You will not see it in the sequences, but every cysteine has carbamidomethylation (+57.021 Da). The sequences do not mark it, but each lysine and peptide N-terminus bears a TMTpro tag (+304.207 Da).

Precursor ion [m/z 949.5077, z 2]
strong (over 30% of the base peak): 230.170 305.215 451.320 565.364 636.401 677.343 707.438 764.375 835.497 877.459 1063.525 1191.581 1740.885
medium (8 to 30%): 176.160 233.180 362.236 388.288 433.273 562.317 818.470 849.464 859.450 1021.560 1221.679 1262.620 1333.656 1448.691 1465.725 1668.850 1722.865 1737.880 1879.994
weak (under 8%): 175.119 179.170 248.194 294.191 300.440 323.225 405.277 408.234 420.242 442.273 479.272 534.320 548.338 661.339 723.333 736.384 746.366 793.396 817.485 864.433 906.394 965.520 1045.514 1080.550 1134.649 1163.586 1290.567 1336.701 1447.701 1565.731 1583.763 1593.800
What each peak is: 305.22 [tag ion] | 362.24 [b1] | 405.28 [a2] | 433.27 [b2] | 451.32 [y1] | 534.32 [a3] | 548.34 [y2-NH3] | 562.32 [b3] | 565.36 [y2] | 636.40 [y3] | 677.34 [b4] | 707.44 [y4] | 736.38 [a5] | 746.37 [b5-H2O] | 764.38 [b5] | 818.47 [y5-NH3] | 835.50 [y5] | 849.46 [a6] | 859.45 [b6-H2O] | 877.46 [b6] | 1021.56 [y7] | 1045.51 [b8-H2O] | 1063.53 [b8] | 1134.65 [y8] | 1163.59 [a9] | 1191.58 [b9] | 1221.68 [y9] | 1262.62 [b10] | 1333.66 [b11] | 1336.70 [y10] | 1447.70 [b12]
Best hit: GAEDSLADQAANK
Est. probability: 99%
Alternatives: nothing close
Modified residues: only the fixed ones | Chemical formula: C67[13C]14H134N18[15N]4O29 | Calculated monoisotopic mass: 1897.0038 Da | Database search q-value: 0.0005 | Protein match: Serum amyloid A-2 protein (SAA2, P0DJI9) | Protein's organism: Homo sapiens | Neutral mass: 1897.001 Da | Residues the ladder does not order: A7-D8

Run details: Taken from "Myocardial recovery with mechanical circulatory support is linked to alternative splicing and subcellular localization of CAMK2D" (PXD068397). Source species: Homo sapiens. Peptides were produced with trypsin as the protease. Instrument used: Q Exactive HF-X. Where isotope peaks gave a fragment's charge, it was converted to its singly charged m/z.